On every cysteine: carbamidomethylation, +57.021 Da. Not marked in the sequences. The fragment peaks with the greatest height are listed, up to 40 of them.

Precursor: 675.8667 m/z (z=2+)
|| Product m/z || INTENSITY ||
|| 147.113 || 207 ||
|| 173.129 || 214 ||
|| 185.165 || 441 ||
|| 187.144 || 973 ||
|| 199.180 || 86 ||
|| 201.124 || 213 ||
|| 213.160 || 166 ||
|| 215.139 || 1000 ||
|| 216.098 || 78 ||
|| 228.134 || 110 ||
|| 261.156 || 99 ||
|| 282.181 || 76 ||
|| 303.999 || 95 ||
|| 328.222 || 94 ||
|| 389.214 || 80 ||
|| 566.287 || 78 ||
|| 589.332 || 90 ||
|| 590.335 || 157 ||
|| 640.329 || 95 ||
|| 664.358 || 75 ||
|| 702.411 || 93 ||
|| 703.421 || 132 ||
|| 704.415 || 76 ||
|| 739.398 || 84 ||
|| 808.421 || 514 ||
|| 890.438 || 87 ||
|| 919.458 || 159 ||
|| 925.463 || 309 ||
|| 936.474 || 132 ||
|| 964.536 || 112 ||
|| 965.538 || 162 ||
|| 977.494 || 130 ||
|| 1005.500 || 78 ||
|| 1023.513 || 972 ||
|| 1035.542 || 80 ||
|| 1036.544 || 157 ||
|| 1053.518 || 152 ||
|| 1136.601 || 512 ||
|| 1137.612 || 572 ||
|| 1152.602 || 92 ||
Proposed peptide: TLISQGSQEFLK [firm]
Chemical formula: C60H99N15O20 | Calculated mass: 1349.7191 Da | Bond coverage: 6 of 11 | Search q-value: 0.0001 | Neutral mass: 1349.719 Da | Order not shown by the fragments: T1-L2, G6-S7, Q8-L11
Assigned peaks: {"y1": 147.113, "a2": 187.144, "b2": 215.139, "int(SQ)": 216.098, "b3": 328.222, "y5": 664.358, "y7": 808.421, "y8-NH3": 919.458, "y8": 936.474, "y9-H2O": 1005.500, "y9": 1023.513, "y10": 1136.601, "y10+i": 1137.612}
Another precursor seems to contribute: LSVQGEVSTFTGK, charge 2, m/z 676.86; its peaks: b2 201.124, y6 640.329, y7 739.398, y9 925.463, y10 1053.518

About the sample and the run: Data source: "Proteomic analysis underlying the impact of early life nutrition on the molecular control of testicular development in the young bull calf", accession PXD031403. Sample: Bos taurus. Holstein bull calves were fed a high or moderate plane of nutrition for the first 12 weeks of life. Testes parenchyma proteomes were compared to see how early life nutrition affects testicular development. Conditions of this sample: material: testes parenchyma. Enzymatic digestion was performed using trypsin. Setup: Q Exactive, HCD.